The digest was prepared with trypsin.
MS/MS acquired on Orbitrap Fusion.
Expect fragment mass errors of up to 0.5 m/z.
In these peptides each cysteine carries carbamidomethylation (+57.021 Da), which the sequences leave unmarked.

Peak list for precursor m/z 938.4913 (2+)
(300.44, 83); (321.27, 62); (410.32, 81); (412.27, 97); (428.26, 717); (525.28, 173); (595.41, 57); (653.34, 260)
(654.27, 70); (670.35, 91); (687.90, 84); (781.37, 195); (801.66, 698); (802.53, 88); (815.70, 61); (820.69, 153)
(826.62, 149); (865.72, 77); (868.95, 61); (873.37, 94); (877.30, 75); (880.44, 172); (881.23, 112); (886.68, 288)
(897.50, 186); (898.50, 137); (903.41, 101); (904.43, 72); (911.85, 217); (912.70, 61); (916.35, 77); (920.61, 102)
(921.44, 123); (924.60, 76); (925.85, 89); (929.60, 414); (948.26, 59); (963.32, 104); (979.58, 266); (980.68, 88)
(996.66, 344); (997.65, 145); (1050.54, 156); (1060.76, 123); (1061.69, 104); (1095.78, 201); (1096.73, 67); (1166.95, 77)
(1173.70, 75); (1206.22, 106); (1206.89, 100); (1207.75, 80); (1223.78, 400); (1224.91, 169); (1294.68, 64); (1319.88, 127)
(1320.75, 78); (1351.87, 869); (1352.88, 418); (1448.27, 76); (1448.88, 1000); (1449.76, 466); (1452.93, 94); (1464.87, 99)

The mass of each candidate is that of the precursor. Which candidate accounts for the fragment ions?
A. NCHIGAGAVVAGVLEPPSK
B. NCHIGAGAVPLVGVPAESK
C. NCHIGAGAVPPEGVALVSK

Selected: A, NCHIGAGAVVAGVLEPPSK.

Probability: 99%
Matched peaks: y4 = 428.26 | y6 = 670.35 | y8 = 826.62 | y9 = 897.50 | y10 = 996.66 | y11 = 1095.78 | y13 = 1223.78 | y14 = 1294.68 | y15 = 1351.87 | y16 = 1464.87 | y17 2+ = 801.66 | b3 = 412.27 | b4 = 525.28 | b6 = 653.34 | b8 = 781.37 | b9 = 880.44 | b10 = 979.58 | b11 = 1050.54 | b14 = 1319.88 | b15 = 1448.88 | b18 2+ = 865.72 | y4-H2O = 410.32 | p-H2O 2+ = 929.60 | b6 iso1 = 654.27 | y9 iso1 = 898.50 | b10 iso1 = 980.68 | y10 iso1 = 997.65 | y11 iso1 = 1096.73 | y13 iso1 = 1224.91 | b14 iso1 = 1320.75 | y15 iso1 = 1352.88 | b15 iso1 = 1449.76